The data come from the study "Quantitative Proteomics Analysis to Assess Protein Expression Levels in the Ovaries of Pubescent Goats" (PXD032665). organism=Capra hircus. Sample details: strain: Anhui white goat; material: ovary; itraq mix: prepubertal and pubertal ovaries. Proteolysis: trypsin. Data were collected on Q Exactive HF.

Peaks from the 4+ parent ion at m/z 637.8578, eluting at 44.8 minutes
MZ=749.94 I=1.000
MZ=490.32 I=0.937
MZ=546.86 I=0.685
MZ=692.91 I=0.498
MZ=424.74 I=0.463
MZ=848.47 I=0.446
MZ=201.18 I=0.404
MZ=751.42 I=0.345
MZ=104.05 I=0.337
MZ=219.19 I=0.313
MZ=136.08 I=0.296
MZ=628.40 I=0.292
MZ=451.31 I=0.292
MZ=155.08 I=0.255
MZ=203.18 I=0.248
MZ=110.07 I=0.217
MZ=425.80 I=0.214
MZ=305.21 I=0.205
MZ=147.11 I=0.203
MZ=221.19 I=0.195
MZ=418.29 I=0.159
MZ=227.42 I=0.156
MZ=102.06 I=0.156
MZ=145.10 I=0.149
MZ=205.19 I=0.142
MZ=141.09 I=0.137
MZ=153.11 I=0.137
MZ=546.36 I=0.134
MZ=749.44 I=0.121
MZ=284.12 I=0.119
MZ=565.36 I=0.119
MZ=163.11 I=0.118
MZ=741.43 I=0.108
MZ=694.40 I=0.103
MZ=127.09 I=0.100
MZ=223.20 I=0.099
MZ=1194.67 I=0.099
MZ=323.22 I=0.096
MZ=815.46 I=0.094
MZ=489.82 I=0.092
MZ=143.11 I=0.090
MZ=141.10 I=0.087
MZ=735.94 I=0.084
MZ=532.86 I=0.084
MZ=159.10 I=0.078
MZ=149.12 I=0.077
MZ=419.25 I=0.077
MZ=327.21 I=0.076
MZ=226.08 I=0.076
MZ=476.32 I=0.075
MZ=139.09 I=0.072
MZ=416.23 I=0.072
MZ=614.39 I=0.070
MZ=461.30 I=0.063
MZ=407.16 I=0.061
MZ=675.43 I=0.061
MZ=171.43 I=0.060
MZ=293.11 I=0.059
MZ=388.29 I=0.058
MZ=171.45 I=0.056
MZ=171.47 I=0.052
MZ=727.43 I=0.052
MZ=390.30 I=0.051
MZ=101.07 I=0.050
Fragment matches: 451.31 = y1 +K[iTRAQ8plex], 565.36 = y2 +N, 694.40 = y3 +E, 751.42 = y4 +G, 848.47 = y5 +P, 424.74 = y5^2+, 418.29 = b1 +[iTRAQ8plex]-L, 425.80 = b2^2+ +K[iTRAQ8plex], 490.32 = b3^2+ +E, 546.86 = b4^2+ +I, 628.40 = b5^2+ +Y, 692.91 = b6^2+ +E, 749.94 = b7^2+ +N, 815.46 = b8^2+ +M, 741.43 = b7-17^2+, 390.30 = a1, 127.09 = PG-28 internal, 155.08 = PG internal, 284.12 = PGE internal, 293.11 = YE internal, 407.16 = YEN internal, 675.43 = K[iTRAQ8plex]EI internal, 102.06 = imm. E, 104.05 = imm. M, 136.08 = imm. Y
ID: [iTRAQ8plex]-LK[iTRAQ8plex]EIYENMAPGENK[iTRAQ8plex]
Posterior probability: 0.99
Alternatives: nothing close
Chemical formula: C92[13C]21H186N27[15N]3O33S
Error: -4.5 ppm
Cleavages seen: 13 of 13
Residues whose order the peaks leave open: none